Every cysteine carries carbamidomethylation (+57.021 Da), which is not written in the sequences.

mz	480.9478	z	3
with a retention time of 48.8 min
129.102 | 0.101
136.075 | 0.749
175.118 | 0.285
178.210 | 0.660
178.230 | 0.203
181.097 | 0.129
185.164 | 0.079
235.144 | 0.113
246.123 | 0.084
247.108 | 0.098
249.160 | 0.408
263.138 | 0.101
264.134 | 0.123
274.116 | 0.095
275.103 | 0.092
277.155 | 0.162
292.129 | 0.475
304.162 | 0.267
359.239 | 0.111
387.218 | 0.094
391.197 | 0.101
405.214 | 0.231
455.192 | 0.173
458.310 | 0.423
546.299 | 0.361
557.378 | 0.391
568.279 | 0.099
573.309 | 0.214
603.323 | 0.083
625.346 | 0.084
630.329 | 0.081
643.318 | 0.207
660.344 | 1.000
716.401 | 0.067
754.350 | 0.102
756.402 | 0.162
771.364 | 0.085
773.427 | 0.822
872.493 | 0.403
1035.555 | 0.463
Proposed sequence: QK[+114.0429]ASQNLVVLAR
Probability: 0.90
Other candidates: -
Elemental formula: C61H109N21O19
Monoisotopic mass: 1439.8209 Da
Mass error: +0.5 ppm
Matched intensity: 15%
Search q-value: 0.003
Species: Homo sapiens
Observed mass: 1439.822 Da
Order taken from the database: Q1-N6, L10-A11
Fragment assignments: y1 = 175.118, y3 = 359.239, y4 = 458.310, y5 = 557.378, b11-NH3 2+ = 625.346, b6-NH3 = 754.350, b6 = 771.364

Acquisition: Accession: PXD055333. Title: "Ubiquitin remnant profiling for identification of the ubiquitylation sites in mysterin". In terms of species, the sample is from Homo sapiens. Sample conditions: strain: HEK293T; material: cells; genotype: mysterin ATPase mutant (K2426A/K2775A) overexpression; extract: K-ε-GG ubiquitin remnant peptide enrichment. The protease here was trypsin. Acquisition: HCD on Orbitrap Fusion Lumos.